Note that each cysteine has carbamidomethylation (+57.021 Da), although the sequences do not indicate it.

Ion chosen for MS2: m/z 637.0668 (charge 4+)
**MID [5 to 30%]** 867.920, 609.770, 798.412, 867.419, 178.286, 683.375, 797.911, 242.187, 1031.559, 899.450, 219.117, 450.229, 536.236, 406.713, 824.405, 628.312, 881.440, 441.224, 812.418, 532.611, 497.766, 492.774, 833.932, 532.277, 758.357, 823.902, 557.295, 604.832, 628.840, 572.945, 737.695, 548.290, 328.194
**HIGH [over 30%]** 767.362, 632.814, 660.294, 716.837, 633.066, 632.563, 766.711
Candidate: SEKPAGLESLTLTFYQDHSEHR
Reliability: strong, 90%
Mods: none
Elemental formula: C111H169N31O38
Theoretical neutral mass: 2544.2245 Da
Order not shown by the fragments: S1-L7, Y15-S19, E20-R22
Explained peaks: 406.71 -> b8(2+), 441.22 -> y3, 450.23 -> b9(2+), 497.77 -> b10-H2O(2+), 536.24 -> y8(2+), 548.29 -> b11-H2O(2+), 557.30 -> b11(2+), 604.83 -> b12-H2O(2+), 609.77 -> y9(2+), 632.56 -> parent-H2O(4+), 632.81 -> parent-NH3(4+), 633.07 -> parent-NH3(4+) M+1, 660.29 -> y10(2+), 683.38 -> b7, 716.84 -> y11(2+), 758.36 -> y12-H2O(2+), 767.36 -> y12(2+), 812.42 -> b8, 823.90 -> y13(2+), 824.41 -> y13(2+) M+1, 867.42 -> y14(2+), 867.92 -> y14(2+) M+1, 881.44 -> b9-H2O, 899.45 -> b9

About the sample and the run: The sample material stems from Escherichia coli. Experimental condition: fraction: peptide SEC fraction 8. Digestion enzyme: trypsin. The fragmentation method was HCD, and the measurements were made on Orbitrap Fusion Lumos.